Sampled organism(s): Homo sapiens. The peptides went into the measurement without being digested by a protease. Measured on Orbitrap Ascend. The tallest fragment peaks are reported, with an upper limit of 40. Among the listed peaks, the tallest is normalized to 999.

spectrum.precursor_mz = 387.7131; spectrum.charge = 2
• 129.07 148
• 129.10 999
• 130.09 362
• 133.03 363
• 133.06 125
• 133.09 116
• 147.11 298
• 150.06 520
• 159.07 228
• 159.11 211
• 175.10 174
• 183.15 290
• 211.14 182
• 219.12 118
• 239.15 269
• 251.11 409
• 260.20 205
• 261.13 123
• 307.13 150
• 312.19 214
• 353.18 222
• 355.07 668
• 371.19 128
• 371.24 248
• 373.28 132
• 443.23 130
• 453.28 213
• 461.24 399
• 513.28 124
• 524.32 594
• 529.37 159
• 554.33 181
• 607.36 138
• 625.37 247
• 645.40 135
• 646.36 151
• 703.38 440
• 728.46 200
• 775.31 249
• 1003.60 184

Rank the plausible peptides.
AGGKPITM, 0.99

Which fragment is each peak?
mz,ion
524.32,b6+
150.06,y1+
703.38,y7+
251.11,y2+
461.24,y4+
625.37,b7+
312.19,PIT internal
646.36,y6+
129.07,b2+
607.36,b7-H2O+
443.23,y4-H2O+

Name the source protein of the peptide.
KAT8 regulatory NSL complex subunit 3 (KANSL3, Q9P2N6), residues 672 to 679.